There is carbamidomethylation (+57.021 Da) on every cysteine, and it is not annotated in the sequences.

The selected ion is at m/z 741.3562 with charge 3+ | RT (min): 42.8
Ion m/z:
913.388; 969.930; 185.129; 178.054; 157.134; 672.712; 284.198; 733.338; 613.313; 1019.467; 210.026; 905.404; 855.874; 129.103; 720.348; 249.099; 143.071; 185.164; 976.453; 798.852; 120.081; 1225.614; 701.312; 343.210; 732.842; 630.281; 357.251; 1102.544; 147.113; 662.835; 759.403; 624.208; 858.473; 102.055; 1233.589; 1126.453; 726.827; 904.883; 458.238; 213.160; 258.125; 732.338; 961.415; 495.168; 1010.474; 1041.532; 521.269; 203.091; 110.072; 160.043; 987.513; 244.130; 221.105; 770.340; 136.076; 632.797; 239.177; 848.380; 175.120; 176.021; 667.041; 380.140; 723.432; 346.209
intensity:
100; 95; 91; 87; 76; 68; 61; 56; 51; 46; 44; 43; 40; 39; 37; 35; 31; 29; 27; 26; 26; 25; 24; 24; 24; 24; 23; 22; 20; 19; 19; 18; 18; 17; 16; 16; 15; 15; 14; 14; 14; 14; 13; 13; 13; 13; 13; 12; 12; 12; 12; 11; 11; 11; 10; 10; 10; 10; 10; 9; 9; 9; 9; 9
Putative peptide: ALVIDNGSGMCKAGFAGDDAPR (0.99)
Mods: only the fixed ones | Formula: C92H148N28O32S2 | Theoretical neutral mass: 2221.0256 Da | Share of listed intensity explained: 43% | Backbone bonds with an ion: 13 of 21 | Precursor neutral mass: 2221.047 Da | Order not shown by the fragments: A1-L2, G9-M10, C11-K12, A13-A16, G17-D18, A20-P21
Peak identities: 175.12 y1, 343.21 y3, 458.24 y4, 630.28 y6, 976.45 y10, 632.80 y12++, 726.83 y14++, 770.34 y15++, 798.85 y16++, 855.87 y17++, 913.39 y18++, 969.93 y19++, 1019.47 y20++, 185.13 b2, 284.20 b3, 961.42 y19-NH3++, 157.13 a2, 185.16 int(LV-CO), 213.16 int(LV), 120.08 imm. F

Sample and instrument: Source species: Homo sapiens. The sample: genotype: PCSK1 knockout. Protein digestion was performed with trypsin. Instrument | Orbitrap Exploris 480.